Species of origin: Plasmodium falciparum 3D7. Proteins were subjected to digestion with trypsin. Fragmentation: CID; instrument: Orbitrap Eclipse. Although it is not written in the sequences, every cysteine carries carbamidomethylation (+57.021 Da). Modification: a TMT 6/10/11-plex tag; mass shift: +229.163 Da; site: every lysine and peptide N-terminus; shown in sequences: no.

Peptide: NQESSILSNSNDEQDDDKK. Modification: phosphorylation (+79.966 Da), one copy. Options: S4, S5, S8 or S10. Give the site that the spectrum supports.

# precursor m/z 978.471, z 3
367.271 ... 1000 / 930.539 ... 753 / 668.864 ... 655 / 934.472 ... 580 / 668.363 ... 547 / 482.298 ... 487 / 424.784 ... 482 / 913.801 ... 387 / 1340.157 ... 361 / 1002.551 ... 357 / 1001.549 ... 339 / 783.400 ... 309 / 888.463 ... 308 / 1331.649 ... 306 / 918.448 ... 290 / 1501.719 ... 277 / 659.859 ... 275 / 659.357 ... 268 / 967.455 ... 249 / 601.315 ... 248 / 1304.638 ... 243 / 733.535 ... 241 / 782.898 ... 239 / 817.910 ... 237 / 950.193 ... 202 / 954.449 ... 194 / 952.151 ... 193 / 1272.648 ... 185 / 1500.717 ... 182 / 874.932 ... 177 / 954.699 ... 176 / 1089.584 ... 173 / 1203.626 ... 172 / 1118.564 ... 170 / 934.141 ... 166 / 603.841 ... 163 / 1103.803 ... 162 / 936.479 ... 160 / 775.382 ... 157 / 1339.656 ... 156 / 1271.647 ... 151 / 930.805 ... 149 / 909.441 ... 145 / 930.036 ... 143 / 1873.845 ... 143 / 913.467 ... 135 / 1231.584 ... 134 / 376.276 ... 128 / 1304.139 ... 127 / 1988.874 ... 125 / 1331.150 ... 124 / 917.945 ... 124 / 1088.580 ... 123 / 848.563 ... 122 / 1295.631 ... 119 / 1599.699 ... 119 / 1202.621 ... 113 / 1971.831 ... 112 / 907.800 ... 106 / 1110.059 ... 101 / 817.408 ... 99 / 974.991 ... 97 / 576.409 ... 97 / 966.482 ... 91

Putting the modification on S10 matches b8 at 1088.580 and b9 at 1202.621; putting it on S8 does not. The fragment evidence, b5 at 775.382, b6 at 888.463 and b7 at 1001.549, agrees with S10 but not with S5. b5 at 775.382, b6 at 888.463 and b7 at 1001.549 can be explained by S10 but not by S4. S10 is the modified position, so the peptide reads NQESSILSNS[Phospho]NDEQDDDKK.

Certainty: firm, 99%
Matched peaks: y2 2+ (367.271); y1 (376.276); y3 2+ (424.784); y4 2+ (482.298); b3 (601.315); y6 2+ (603.841); y7-H2O 2+ (659.357); y7-H2O 2+ isotope (659.859); y7 2+ (668.363); y7 2+ isotope (668.864); y2 (733.535); b5 (775.382); y9 2+ (782.898); y9 2+ isotope (783.400); y10-H3PO4 2+ (817.408); y3 (848.563); b6 (888.463); y12-H3PO4 2+ (917.945); b7 (1001.549); b7 isotope (1002.551); b8 (1088.580); b9 (1202.621); b10-H3PO4 (1271.647); b10-H3PO4 isotope (1272.648); b12-H3PO4 (1500.717); b12-H3PO4 isotope (1501.719)